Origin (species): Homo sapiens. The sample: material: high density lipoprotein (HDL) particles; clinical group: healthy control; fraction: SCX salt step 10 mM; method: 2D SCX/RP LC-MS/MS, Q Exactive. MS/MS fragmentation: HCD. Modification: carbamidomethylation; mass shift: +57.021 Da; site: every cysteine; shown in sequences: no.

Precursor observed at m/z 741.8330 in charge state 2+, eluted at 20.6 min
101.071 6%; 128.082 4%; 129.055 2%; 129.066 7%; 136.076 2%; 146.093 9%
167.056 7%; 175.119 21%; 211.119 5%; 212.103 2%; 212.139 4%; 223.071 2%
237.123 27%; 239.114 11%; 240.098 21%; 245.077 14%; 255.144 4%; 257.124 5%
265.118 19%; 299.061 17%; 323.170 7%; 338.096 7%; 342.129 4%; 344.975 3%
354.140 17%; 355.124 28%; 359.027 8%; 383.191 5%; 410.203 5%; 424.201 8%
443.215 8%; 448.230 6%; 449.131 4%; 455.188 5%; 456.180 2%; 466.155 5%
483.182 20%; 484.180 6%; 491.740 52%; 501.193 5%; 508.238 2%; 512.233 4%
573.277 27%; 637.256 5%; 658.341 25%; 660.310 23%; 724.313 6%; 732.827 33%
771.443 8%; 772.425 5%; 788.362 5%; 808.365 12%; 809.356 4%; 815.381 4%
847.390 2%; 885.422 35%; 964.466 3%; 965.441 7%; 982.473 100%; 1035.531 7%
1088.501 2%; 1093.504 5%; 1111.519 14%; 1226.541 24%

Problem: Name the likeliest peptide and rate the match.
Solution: QQDEPPQSPWDR
Match confidence: 99%

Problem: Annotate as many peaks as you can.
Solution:
| m/z | ion |
|---|---|
| 175.119 | y1 |
| 573.277 | y4 |
| 660.310 | y5 |
| 788.362 | y6 |
| 885.422 | y7 |
| 443.215 | y7^2+ |
| 982.473 | y8 |
| 491.740 | y8^2+ |
| 1111.519 | y9 |
| 1226.541 | y10 |
| 257.124 | b2 |
| 501.193 | b4 |
| 964.466 | y8-H2O |
| 965.441 | y8-NH3 |
| 1093.504 | y9-H2O |
| 239.114 | b2-H2O |
| 240.098 | b2-NH3 |
| 354.140 | b3-H2O |
| 355.124 | b3-NH3 |
| 483.182 | b4-H2O |
| 101.071 | a1 |
| 732.827 | precursor-H2O^2+ |
| 245.077 | internal DE |
| 323.170 | internal PPQ |
| 342.129 | internal DEP |
| 410.203 | internal PPQS |

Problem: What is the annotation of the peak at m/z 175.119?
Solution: At m/z 175.119 the ion is y1, which denotes the last residue (R), charge 1+.

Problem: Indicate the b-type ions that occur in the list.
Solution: b2 and b4.

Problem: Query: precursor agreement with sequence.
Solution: The mass error is -1.4 ppm, as the calculated m/z is 741.8340.

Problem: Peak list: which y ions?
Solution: y1, y4, y5, y6, y7, y8, y9 and y10.